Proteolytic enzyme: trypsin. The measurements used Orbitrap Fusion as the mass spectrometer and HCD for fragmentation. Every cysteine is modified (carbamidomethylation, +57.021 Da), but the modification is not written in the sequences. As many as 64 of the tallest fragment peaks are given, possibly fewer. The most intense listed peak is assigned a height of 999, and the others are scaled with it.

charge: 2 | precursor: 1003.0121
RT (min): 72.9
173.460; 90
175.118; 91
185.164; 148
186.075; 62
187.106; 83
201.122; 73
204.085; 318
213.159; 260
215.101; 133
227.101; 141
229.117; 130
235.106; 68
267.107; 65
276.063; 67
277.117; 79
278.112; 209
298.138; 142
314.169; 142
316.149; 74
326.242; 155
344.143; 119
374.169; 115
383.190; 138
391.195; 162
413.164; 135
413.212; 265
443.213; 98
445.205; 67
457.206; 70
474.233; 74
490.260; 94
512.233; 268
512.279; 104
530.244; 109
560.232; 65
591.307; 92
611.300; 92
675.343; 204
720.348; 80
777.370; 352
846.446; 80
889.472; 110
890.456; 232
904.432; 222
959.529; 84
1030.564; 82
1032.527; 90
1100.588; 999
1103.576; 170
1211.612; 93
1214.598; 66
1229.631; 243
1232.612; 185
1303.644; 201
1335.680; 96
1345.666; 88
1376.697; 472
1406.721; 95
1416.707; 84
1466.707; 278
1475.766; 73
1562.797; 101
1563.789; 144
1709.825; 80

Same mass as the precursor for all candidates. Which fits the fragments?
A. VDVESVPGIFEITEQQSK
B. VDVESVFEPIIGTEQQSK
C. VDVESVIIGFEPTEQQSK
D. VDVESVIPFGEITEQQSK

Answer: B

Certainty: 99%
Matched peaks: y10 at 1100.59, y12 at 1376.70, y7 at 777.37, b5-H2O at 512.23, y11 at 1229.63, y8 at 890.46, y14 M+1 at 1563.79, int(VES-H2O) at 298.14, b3 at 314.17, b2 at 215.10, int(DVE) at 344.14, int(FEP) at 374.17, b5 at 530.24, y14 at 1562.80, b4 at 443.21, y4 at 490.26, y11-H2O at 1211.61, b6-H2O at 611.30, a2 at 187.11, y6 at 720.35, int(VES) at 316.15, y13 at 1475.77